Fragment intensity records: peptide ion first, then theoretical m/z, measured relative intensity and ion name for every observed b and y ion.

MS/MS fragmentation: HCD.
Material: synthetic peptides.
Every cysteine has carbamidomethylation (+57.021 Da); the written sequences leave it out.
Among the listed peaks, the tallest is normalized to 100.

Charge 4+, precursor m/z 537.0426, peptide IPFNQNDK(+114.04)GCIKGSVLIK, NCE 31
147.113   100% [y1+]
211.144   13% [b2+]
260.197   44% [y2+]
372.753   7% [y7++]
373.281   22% [y3+]
472.255   8% [b4+]
600.314   9% [b5+]
616.403   51% [y6+]
645.675   14% [y16+++]
658.890   42% [y11++]
678.026   61% [y17+++]
744.498   32% [y7+]
773.424   23% [y13++]
837.454   22% [y14++]
857.582   11% [y8+]
886.941   28% [b15++]
894.475   34% [y15++]
968.009   21% [y16++]
1074.634   9% [y10+]

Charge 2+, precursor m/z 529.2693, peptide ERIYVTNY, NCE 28
182.081   66% [y1+]
296.124   29% [y2+]
381.711   4% [b6++]
438.732   3% [b7++]
562.298   26% [b4+]
762.414   84% [b6+]
876.457   100% [b7+]

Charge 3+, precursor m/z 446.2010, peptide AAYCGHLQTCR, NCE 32
143.081   29% [b2+]
175.119   15% [y1+]
335.150   8% [y2+]
339.174   1% [y5++]
407.703   49% [y6++]
436.214   51% [y7++]
516.229   100% [y8++]
564.256   63% [y4+]
597.761   63% [y9++]
633.279   20% [y10++]
677.340   76% [y5+]
814.399   17% [y6+]
871.420   49% [y7+]
1031.451   14% [y8+]

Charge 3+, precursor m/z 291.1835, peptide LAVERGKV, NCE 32
118.086   12% [y1+]
185.128   3% [b2+]
246.181   3% [y2+]
294.677   7% [y5++]
303.203   4% [y3+]
344.211   9% [y6++]
379.730   4% [y7++]
459.304   12% [y4+]
588.346   100% [y5+]
687.415   26% [y6+]

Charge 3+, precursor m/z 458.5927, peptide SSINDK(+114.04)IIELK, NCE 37
147.113   71% [y1+]
175.071   36% [b2+]
260.197   100% [y2+]
288.155   2% [b3+]
389.239   45% [y3+]
402.198   6% [b4+]
486.790   6% [y7++]
502.324   97% [y4+]
517.225   9% [b5+]
543.811   2% [y8++]
615.408   58% [y5+]
759.363   6% [b6+]
857.545   7% [y6+]
872.447   2% [b7+]
972.572   15% [y7+]
1086.615   12% [y8+]

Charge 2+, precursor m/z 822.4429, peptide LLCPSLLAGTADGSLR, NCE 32
175.119   8% [y1+]
227.175   27% [b2+]
288.203   2% [y2+]
375.235   1% [y3+]
387.206   34% [b3+]
432.257   43% [y4+]
547.283   5% [y5+]
571.291   11% [b5+]
618.321   9% [y6+]
629.344   10% [y13++]
684.375   6% [b6+]
709.359   13% [y14++]
719.368   8% [y7+]
776.390   52% [y8+]
797.459   1% [b7+]
847.427   70% [y9+]
960.511   50% [y10+]
1073.595   13% [y11+]
1160.627   12% [y12+]
1257.680   100% [y13+]
1417.710   9% [y14+]

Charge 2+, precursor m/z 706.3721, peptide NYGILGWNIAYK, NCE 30
147.113   21% [y1+]
278.114   63% [b2+]
310.176   15% [y2+]
335.135   100% [b3+]
381.213   18% [y3+]
448.219   17% [b4+]
494.297   7% [y4+]
539.308   3% [y9++]
608.340   14% [y5+]
794.420   14% [y6+]
851.441   82% [y7+]
964.525   82% [y8+]
1077.609   11% [y9+]
1134.631   43% [y10+]

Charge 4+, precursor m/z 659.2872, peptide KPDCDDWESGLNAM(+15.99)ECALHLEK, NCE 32
147.113   25% [y1+]
226.155   8% [b2+]
276.155   18% [y2+]
389.239   20% [y3+]
501.213   6% [b4+]
526.298   38% [y4+]
573.768   9% [y9++]
609.286   31% [y10++]
616.240   15% [b5+]
666.308   49% [y11++]
710.420   8% [y6+]
722.850   14% [y12++]
731.266   100% [b6+]
751.361   17% [y13++]
794.877   49% [y14++]
859.398   7% [y15++]
870.450   26% [y7+]
917.346   73% [b7+]
999.493   40% [y8+]
1046.388   20% [b8+]
1146.528   21% [y9+]

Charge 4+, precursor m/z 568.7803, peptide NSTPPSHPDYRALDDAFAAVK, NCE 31
147.113   20% [y1+]
202.082   17% [b2+]
246.181   10% [y2+]
303.130   2% [b3+]
317.218   5% [y3+]
388.255   4% [y4+]
517.932   11% [y14+++]
563.618   6% [y15+++]
592.629   4% [y16+++]
606.361   4% [y6+]
624.979   30% [y17+++]
657.330   100% [y18+++]
670.354   57% [y12++]
691.013   4% [y19+++]
721.388   4% [y7+]
727.867   4% [y13++]
776.394   33% [y14++]
844.923   6% [y15++]
888.439   7% [y16++]
936.966   26% [y17++]
985.492   2% [y18++]

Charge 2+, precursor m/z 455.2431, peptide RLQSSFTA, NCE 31
191.103   56% [y2+]
270.192   6% [b2+]
286.661   3% [b5++]
398.251   12% [b3+]
410.719   16% [b7++]
485.283   13% [b4+]
572.315   73% [b5+]
719.383   100% [b6+]
820.431   14% [b7+]

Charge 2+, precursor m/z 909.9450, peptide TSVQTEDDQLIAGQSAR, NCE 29
175.119   11% [y1+]
189.087   12% [b2+]
246.156   6% [y2+]
288.155   7% [b3+]
333.188   17% [y3+]
416.214   8% [b4+]
461.247   4% [y4+]
517.262   5% [b5+]
518.268   51% [y5+]
589.305   100% [y6+]
702.389   45% [y7+]
761.331   3% [b7+]
815.473   28% [y8+]
943.532   23% [y9+]
1058.559   17% [y10+]
1117.501   6% [b10+]
1173.586   35% [y11+]
1302.628   27% [y12+]
1403.676   43% [y13+]
1531.735   6% [y14+]

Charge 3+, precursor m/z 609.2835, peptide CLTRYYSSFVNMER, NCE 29
175.119   15% [y1+]
266.139   2% [b4++]
274.122   8% [b2+]
304.162   6% [y2+]
347.671   7% [b5++]
398.195   3% [y6++]
429.202   6% [b6++]
435.202   15% [y3+]
472.718   8% [b7++]
531.271   10% [b4+]
549.245   100% [y4+]
566.758   2% [y9++]
648.313   74% [y5+]
694.334   17% [b5+]
726.340   2% [y11++]
776.864   48% [y12++]
795.382   28% [y6+]
833.406   11% [y13++]
857.397   12% [b6+]
882.414   28% [y7+]
944.429   13% [b7+]
969.446   22% [y8+]
1031.462   34% [b8+]
1178.530   22% [b9+]

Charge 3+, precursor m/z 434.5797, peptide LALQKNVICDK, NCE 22
147.113   3% [y1+]
185.128   2% [b2+]
262.140   5% [y2+]
268.131   5% [y4++]
277.687   10% [b5++]
317.665   4% [y5++]
334.708   14% [b6++]
374.687   1% [y6++]
384.242   6% [b7++]
422.170   47% [y3+]
520.800   17% [b9++]
535.254   100% [y4+]
554.366   14% [b5+]
594.824   5% [y10++]
634.323   11% [y5+]
668.409   49% [b6+]
748.366   19% [y6+]
767.477   6% [b7+]

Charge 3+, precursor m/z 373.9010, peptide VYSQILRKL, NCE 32
132.102   16% [y1+]
260.197   25% [y2+]
321.737   6% [y5++]
385.766   5% [y6++]
416.298   28% [y3+]
429.282   16% [y7++]
510.814   5% [y8++]
529.382   91% [y4+]
642.466   100% [y5+]
770.525   35% [y6+]
857.557   56% [y7+]